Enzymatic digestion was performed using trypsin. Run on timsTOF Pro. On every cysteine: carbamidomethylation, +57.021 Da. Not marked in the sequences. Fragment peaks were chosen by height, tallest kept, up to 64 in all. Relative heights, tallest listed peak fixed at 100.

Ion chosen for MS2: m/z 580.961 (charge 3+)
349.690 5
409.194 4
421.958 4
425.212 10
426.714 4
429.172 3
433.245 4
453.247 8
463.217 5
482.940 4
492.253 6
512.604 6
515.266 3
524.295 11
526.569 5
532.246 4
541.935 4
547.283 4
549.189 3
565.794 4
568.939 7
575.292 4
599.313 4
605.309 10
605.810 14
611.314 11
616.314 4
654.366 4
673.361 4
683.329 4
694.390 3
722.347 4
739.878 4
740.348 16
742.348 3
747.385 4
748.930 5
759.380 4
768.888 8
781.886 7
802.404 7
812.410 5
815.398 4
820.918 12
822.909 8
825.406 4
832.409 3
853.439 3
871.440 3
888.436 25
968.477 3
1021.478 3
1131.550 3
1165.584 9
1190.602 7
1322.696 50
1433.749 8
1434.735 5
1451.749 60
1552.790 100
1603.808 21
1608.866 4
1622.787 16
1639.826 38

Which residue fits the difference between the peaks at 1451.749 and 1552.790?
Difference 101.041, in line with threonine (T) (residue mass 101.048).

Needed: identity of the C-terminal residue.
R, that is, arginine.

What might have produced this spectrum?
#1 TSTELAREIESVYSR, 99%

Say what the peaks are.
425.212 (y3), 611.314 (y5), 740.348 (y6), 853.439 (y7), 605.309 (y10²⁺), 1322.696 (y11), 1451.749 (y12), 1552.790 (y13), 1639.826 (y14), 547.283 (y14³⁺), 888.436 (b8), 565.794 (b10²⁺), 722.347 (y6-H2O), 1433.749 (y12-H2O), 1434.735 (y12-NH3), 1622.787 (y14-NH3), 492.253 (b9-H2O²⁺), 575.292 (precursor-NH3³⁺), 605.810 (y10²⁺ isotope)